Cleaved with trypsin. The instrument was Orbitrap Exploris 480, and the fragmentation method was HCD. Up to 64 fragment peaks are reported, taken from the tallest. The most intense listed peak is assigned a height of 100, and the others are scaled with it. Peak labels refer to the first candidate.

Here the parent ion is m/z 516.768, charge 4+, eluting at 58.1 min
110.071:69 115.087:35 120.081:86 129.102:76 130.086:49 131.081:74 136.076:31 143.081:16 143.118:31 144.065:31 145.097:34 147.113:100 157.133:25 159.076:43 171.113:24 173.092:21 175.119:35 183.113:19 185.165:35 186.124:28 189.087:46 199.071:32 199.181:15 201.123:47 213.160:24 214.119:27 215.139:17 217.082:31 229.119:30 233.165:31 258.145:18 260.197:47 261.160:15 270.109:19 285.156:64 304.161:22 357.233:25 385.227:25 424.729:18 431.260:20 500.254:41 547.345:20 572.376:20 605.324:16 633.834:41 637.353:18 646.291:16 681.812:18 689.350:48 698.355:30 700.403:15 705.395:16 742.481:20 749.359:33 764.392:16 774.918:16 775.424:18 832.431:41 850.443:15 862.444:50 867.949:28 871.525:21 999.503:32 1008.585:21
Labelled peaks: 147.11 is y1; 260.20 is y2; 572.38 is y5; 742.48 is y7; 871.53 is y8; 1008.59 is y9; 637.35 is y11^2+; 774.92 is y13^2+; 832.43 is y14^2+; 867.95 is y15^2+; 229.12 is b2; 129.10 is y1-H2O; 130.09 is y1-NH3; 201.12 is a2; 110.07 is imm(H); 120.08 is imm(F); 775.42 is y13^2+ iso1
Possible identities:
1. IDTADFQHQHEGIAQLLK, probability 99%
Molecular formula: C91H142N26O29
Explained intensity: 35%
Precursor neutral mass: 2063.043 Da